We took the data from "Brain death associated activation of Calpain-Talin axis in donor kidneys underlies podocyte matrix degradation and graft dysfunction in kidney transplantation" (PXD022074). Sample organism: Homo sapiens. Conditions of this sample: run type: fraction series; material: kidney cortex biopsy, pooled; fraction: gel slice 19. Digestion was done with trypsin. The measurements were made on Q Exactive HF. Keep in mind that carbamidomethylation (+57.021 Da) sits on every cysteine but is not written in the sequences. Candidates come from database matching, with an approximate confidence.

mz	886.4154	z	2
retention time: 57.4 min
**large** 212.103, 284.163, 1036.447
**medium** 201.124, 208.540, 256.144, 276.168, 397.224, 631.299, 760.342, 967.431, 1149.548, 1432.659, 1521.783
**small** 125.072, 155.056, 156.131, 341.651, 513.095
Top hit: GAPNPWLFEEPEETR
How sure: 90%
Modified residues: none
Elemental formula: C80H114N20O26
Precursor error: -2.9 ppm
Matched intensity: 35%
Taxon: Homo sapiens
Stretches of unproven order: G1-N4, P5-W6, F8-E9, P11-E13, T14-R15
Identified fragments:
* 276.168 = y2+
* 631.299 = y5+
* 760.342 = y6+
* 1036.447 = y8+
* 1149.548 = y9+
* 1432.659 = y11+
* 397.224 = int(PWL)